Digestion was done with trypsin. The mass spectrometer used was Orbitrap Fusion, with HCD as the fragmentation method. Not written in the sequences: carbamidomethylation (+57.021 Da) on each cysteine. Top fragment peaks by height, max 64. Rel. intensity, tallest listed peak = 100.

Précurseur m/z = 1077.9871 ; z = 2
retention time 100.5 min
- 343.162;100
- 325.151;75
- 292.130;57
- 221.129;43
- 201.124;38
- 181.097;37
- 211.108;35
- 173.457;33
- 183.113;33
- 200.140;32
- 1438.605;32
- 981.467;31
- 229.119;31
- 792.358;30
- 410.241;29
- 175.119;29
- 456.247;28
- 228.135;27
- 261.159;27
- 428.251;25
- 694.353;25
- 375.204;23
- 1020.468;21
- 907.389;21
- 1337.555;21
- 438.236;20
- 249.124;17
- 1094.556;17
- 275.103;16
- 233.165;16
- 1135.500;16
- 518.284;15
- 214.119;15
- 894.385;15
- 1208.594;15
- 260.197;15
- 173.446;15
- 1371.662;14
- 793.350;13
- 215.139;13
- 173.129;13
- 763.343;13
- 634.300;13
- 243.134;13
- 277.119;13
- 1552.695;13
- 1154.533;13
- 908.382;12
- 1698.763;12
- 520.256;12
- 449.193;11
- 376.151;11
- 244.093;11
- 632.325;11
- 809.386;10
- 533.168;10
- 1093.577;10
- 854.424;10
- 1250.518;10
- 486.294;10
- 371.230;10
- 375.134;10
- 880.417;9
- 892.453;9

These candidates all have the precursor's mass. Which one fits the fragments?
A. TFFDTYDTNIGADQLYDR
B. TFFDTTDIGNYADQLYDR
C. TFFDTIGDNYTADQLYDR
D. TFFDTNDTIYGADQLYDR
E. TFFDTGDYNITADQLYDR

Answer E: TFFDTGDYNITADQLYDR. Matching the b and y ions to the spectrum gives 5 for A, 5 for B, 6 for C, 5 for D and 9 for E.

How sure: 99%
Marked peaks: y1 (175.12), y5 (694.35), y6 (809.39), y7 (880.42), y8 (981.47), y9 (1094.56), y10 (1208.59), y11 (1371.66), b2 (249.12), y6-NH3 (792.36), a2 (221.13)
Likely interfering peptide: EVNIFLTSDDLDCNEELK (2+, m/z 1077.50): b2 (229.12), y2 (260.20), b3 (343.16), b4 (456.25), y4 (518.28), y5 (632.33), y7 (907.39), y8 (1020.47), y9 (1135.50), y10 (1250.52), y11 (1337.56), y12 (1438.61), y14 (1698.76)